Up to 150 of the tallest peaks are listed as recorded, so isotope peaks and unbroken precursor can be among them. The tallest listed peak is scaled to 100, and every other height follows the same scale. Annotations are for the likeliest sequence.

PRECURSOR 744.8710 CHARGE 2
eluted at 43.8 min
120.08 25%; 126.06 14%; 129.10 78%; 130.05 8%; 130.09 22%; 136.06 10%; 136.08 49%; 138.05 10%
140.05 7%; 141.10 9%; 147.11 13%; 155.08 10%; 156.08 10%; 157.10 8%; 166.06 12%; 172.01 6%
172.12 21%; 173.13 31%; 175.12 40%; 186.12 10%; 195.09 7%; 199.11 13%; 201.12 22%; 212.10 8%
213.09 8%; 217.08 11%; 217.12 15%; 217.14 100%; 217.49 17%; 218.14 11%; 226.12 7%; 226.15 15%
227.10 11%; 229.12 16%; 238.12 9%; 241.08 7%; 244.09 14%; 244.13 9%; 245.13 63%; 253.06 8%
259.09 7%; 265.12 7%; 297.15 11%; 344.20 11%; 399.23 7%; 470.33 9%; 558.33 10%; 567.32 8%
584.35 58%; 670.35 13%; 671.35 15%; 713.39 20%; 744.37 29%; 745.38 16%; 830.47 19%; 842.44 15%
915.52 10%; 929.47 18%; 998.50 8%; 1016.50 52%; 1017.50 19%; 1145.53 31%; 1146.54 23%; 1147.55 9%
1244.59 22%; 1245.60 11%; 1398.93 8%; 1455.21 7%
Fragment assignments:
* 175.12 = y1 +R
* 584.35 = y5
* 713.39 = y6 +E
* 842.44 = y7 +E
* 929.47 = y8 +S
* 1016.50 = y9 +S
* 1145.53 = y10 +E
* 1244.59 = y11 +V
* 245.13 = b2 +ML
* 344.20 = b3 +V
* 567.32 = y5-NH3
* 998.50 = y9-H2O
* 670.35 = y12-H2O^2
* 217.14 = a2
* 199.11 = internal-EP-CO
* 201.12 = internal-VE-CO
* 217.08 = internal-ES
* 227.10 = internal-EP
* 229.12 = internal-VE
* 241.08 = internal-EE-H2O
* 259.09 = internal-EE
* 297.15 = internal-PAQ
* 218.14 = a2+i
* 1146.54 = y10+i
* 1147.55 = y10+2i
* 1245.60 = y11+i
Match: MLVESSEEPAQLR, very strong, 99%
Modifications: none
Molecular formula: C62H105N17O23S
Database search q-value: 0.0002
Order taken from the database: M1-L2, P9-L12

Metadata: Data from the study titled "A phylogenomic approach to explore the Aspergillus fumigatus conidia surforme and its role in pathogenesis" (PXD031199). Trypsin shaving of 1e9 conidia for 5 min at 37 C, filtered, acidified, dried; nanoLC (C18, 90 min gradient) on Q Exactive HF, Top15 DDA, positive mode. Sample conditions: material: conidial surface peptides (trypsin shaving); medium: potato dextrose agar. Cleavage enzyme: trypsin. Note that the instrument was Q Exactive HF.